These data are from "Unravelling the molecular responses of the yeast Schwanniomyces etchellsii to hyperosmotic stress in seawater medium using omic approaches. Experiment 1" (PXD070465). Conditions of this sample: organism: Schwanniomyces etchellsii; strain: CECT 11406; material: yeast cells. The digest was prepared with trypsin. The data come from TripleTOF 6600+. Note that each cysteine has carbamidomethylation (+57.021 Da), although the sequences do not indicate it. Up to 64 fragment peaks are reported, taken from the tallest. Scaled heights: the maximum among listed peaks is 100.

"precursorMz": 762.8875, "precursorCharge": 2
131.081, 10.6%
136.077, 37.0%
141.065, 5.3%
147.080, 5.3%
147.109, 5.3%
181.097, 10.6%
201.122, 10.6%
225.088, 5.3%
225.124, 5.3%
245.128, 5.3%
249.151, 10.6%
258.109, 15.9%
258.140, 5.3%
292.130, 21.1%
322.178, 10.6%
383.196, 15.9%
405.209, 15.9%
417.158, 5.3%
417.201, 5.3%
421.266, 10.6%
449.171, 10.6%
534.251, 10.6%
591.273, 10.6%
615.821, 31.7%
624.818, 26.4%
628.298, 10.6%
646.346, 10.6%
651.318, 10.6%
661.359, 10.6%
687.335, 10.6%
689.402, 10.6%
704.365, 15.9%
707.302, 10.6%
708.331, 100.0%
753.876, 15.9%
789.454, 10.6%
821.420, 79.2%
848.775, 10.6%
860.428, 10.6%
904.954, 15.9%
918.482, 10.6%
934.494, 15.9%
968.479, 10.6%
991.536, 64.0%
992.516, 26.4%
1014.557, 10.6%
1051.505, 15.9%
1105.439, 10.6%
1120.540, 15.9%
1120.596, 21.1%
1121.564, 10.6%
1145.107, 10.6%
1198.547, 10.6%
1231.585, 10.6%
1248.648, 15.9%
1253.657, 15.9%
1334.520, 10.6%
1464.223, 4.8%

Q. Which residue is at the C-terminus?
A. R, that is, arginine.

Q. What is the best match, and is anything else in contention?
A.
* LYQEGLIGDDVFR [99%]

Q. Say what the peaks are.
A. 708.331: y6 | 821.420: y7 | 991.536: y9 | 136.077: imm Y | 615.821: y11-H2O 2+ | 624.818: y11 2+ | 292.130: int YQ | 258.109: int QE | 405.209: b3 | 704.365: b6 | 753.876: precursor-H2O 2+ | 934.494: y8 | 534.251: b4 | 591.273: b5 | 651.318: y5 | 687.335: b6-NH3 | 1231.585: y11-NH3